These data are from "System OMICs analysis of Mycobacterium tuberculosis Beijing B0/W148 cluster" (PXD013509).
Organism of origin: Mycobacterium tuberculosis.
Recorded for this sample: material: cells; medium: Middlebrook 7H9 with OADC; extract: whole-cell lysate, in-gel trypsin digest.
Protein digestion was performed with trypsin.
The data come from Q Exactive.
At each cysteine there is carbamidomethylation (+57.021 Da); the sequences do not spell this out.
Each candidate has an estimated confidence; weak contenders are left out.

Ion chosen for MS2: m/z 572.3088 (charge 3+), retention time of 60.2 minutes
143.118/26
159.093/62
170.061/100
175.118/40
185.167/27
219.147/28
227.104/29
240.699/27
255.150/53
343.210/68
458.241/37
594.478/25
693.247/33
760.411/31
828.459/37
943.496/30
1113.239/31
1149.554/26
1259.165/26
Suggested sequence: FVQAALEQSGLLDAPR
Confidence: 0.90
Modified residues: none; Chemical formula: C76H123N21O24; Precursor mass error: -0.2 ppm; Bond coverage: 4 of 15; Protein's organism: Mycobacterium tuberculosis; Residues whose order the peaks leave open: F1-Q8, S9-L12, A14-P15
Peak identities: 175.12 y1, 219.15 a2, 255.15 y2-NH3, 343.21 y3, 458.24 y4, 828.46 y8